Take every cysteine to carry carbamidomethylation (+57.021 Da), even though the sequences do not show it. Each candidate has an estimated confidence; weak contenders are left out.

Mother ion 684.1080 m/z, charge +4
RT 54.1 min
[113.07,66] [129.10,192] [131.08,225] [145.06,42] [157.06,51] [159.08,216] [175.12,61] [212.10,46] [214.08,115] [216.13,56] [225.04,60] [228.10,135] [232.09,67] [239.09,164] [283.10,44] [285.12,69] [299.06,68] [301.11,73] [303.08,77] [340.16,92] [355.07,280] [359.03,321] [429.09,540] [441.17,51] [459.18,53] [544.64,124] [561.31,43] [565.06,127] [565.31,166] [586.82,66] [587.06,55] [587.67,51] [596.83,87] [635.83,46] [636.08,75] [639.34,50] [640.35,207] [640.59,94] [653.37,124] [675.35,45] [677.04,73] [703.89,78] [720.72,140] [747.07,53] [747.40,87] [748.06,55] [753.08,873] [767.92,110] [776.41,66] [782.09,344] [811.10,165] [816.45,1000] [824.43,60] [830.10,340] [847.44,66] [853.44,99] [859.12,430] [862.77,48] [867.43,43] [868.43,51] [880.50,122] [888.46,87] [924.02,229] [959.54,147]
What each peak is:
175.12: y1
653.37: y6
561.31: y10++
596.83: y11++
703.89: y13++
767.92: y15++
816.45: y16++
544.64: y16+++
880.50: y17++
924.02: y18++
959.54: y19++
720.72: y21+++
753.08: y22+++
782.09: y23+++
811.10: y24+++
830.10: y25+++
859.12: y26+++
159.08: b2
228.10: b3-H2O
285.12: b4-H2O
459.18: b6-H2O
131.08: a2
145.06: internal-SG
212.10: internal-PN
214.08: internal-SSG-H2O
216.13: internal-SK
232.09: internal-SSG
340.16: internal-PNQ
ID: ASSGSSPNQASKPGATLASQPRPPVQGR
ID confidence: confident
Mods: none
Share of listed intensity explained: 60%
Bonds covered: 16 of 27

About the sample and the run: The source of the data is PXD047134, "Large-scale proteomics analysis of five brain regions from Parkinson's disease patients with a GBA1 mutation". The sample was sourced from Homo sapiens. Sample details: material: brain tissue; clinical group: idiopathic Parkinson's disease. Enzymatic digestion was performed using trypsin. Instrument used: Q Exactive HF. Fragmentation used: HCD.